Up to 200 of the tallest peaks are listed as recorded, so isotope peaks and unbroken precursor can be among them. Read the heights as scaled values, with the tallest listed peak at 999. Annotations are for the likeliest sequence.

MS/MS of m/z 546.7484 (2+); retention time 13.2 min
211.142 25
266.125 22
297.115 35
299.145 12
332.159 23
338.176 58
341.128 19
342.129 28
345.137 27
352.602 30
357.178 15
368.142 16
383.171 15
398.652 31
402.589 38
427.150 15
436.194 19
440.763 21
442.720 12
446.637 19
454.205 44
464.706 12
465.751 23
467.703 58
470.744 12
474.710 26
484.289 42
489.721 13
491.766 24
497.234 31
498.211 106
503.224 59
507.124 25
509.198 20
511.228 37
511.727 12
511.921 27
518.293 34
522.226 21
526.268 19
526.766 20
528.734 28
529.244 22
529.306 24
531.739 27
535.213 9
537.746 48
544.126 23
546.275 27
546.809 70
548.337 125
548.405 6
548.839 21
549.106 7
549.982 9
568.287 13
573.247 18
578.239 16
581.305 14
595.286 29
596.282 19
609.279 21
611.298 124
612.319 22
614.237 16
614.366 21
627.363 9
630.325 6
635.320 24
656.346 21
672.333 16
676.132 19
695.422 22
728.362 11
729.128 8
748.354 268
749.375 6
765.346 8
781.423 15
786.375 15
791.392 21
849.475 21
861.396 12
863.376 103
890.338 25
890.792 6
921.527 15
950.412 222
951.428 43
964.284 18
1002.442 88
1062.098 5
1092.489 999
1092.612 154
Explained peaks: y2 338.176, b4 345.137, y3 498.211, y8^2+ 511.228, y8^2+ isotope 511.727, p-H2O^2+ 537.746, b6 595.286, y4 611.298, y5 748.354, y6 863.376, y7 950.412, p 1092.489
Potential peptides:
1) AASDHLC(cam)YR	99%
Theoretical neutral mass: 1091.4818 Da
Explained intensity: 50%
Backbone bonds with an ion: 7 of 8
Protein match: ATP12 family chaperone protein (CCNA_02056, A0A0H3C829)
Termini: one end was not made by the enzyme
Order not shown by the fragments: Y8-R9

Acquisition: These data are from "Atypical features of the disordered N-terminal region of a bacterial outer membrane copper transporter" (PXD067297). The sample was sourced from Caulobacter vibrioides NA1000. The sample: strain: NA1000; medium: PYE. Proteins were cut into peptides with trypsin. Measurements were performed with timsTOF Pro as the instrument.